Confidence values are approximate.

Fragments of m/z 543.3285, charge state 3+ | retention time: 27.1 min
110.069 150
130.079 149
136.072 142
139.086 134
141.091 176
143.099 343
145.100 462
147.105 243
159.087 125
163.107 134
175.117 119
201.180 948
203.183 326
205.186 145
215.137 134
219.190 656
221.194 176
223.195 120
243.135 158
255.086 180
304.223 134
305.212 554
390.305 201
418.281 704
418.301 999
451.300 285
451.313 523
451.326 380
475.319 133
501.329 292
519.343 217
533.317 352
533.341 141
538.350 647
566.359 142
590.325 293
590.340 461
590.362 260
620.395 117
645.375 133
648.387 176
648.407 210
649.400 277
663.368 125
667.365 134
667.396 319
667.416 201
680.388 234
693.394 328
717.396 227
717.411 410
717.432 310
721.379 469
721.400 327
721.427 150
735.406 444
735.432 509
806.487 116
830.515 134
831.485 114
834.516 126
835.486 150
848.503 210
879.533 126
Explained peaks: 418.30 b1 | 538.35 y2 | 305.21 tag ion | 451.31 y1 | 735.43 b4 | 717.41 b4-18 | 667.40 y3 | 501.33 b2-18 | 519.34 b2 | 848.50 b5 | 390.31 a1 | 648.39 b3 | 620.40 a3
Likeliest peptide: [iTRAQ8plex]-LTESLLESK[iTRAQ8plex] (99%)
Calculated monoisotopic mass: 1626.9654 Da
Precursor mass error: -1.0 ppm
Cleavages seen: 8 of 8
Precursor neutral mass: 1626.964 Da
Residues whose order the peaks leave open: none

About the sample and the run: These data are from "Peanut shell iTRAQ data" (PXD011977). Sample from Arachis hypogaea. Conditions of this sample: run type: fraction series; material: shell; extract: high-pH reversed-phase peptide fraction; itraq channels: mixed treatment conditions. Proteins were digested with trypsin. The data come from TripleTOF 5600.